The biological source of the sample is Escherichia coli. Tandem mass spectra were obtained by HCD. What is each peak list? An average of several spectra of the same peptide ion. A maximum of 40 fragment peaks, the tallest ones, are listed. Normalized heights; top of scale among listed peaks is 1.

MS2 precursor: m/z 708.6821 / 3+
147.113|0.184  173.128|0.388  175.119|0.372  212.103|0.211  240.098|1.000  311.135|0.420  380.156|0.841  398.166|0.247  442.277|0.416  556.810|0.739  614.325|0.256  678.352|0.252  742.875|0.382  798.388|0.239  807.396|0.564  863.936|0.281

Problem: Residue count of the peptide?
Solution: Length: 19 residues.

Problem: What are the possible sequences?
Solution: Q(pyro)QASLEEQN(deam)NDALSPAIRR
Confidence: 0.90
Other candidates: Q(pyro)QASLEEQNN(deam)DALSPAIRR (confidence 0.10)
Too few site-determining ions to place the modification firmly.

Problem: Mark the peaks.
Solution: 240.098 -> b2, 380.156 -> b4-H2O, 556.810 -> y10²⁺, 807.396 -> y14²⁺, 311.135 -> b3, 442.277 -> y8²⁺, 742.875 -> y13²⁺, 175.119 -> y1, 863.936 -> y15²⁺, 614.325 -> y11²⁺, 678.352 -> y12²⁺, 398.166 -> b4, 798.388 -> y14-H2O²⁺, 212.103 -> a2

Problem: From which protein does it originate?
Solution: Dihydrolipoyllysine-residue succinyltransferase component of 2-oxoglutarate dehydrogenase complex (sucB, P0AFG6), residues 102 to 120.

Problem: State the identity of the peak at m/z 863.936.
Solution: m/z 863.936 is identified as y15²⁺, representing the last 15 residues (LEEQNNDALSPAIRR), charge 2+.